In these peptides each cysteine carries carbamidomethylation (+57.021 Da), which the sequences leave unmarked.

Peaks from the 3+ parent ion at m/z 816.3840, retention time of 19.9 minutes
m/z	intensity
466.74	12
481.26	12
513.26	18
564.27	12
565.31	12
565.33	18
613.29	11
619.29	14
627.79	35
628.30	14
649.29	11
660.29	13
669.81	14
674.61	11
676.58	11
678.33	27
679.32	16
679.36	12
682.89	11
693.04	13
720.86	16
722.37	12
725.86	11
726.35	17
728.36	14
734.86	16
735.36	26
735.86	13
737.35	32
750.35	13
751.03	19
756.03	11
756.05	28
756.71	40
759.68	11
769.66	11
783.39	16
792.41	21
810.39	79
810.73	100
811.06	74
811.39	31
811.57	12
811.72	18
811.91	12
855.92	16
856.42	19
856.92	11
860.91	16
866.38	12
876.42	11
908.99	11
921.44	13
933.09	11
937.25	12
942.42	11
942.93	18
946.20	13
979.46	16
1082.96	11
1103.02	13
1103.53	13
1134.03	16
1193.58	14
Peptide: ENENKIHCTQTLLEGDGPKTY
Estimated confidence: near certain
Elemental formula: C103H163N29O38S
Mass error: -5.4 ppm
Cleavages seen: 9 of 20
Protein match: Cellular retinoic acid-binding protein 1 (CRABP1, P29762)
Location: 89-109
Taxon: Homo sapiens
Observed mass: 2446.130 Da
Order taken from the database: E1-I6, H7-C8, T9-Q10, G15-D16, G17-K19, T20-Y21
Peaks accounted for:
466.74	12	none
481.26	12	none
513.26	18	b(8)^2
564.27	12	none
565.31	12	none
565.33	18	y(5)
613.29	11	none
619.29	14	none
627.79	35	b(10)^2
628.30	14	none
649.29	11	none
660.29	13	none
669.81	14	none
674.61	11	none
676.58	11	none
678.33	27	b(11)^2
679.32	16	none
679.36	12	none
682.89	11	none
693.04	13	none
720.86	16	none
722.37	12	none
725.86	11	none
726.35	17	none
728.36	14	b(6)
734.86	16	b(12)^2
735.36	26	none
735.86	13	none
737.35	32	y(7)
750.35	13	none
751.03	19	none
756.03	11	none
756.05	28	none
756.71	40	none
759.68	11	none
769.66	11	none
783.39	16	none
792.41	21	none
810.39	79	none
810.73	100	precursor-H2O^3
811.06	74	none
811.39	31	none
811.57	12	none
811.72	18	none
811.91	12	none
855.92	16	b(14)^2
856.42	19	none
856.92	11	none
860.91	16	none
866.38	12	y(8)
876.42	11	none
908.99	11	none
921.44	13	none
933.09	11	none
937.25	12	none
942.42	11	none
942.93	18	none
946.20	13	none
979.46	16	y(9)
1082.96	11	b(19)^2
1103.02	13	none
1103.53	13	none
1134.03	16	none
1193.58	14	y(11)

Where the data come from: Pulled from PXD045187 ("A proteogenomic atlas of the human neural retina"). Sampled organism(s): Homo sapiens. Sample conditions: material: neural retina; clinical group: healthy (no visual impairment). Proteins were proteolysed with chymotrypsin. Data acquired on timsTOF Pro 2. Expect fragment mass errors of up to 0.5 m/z.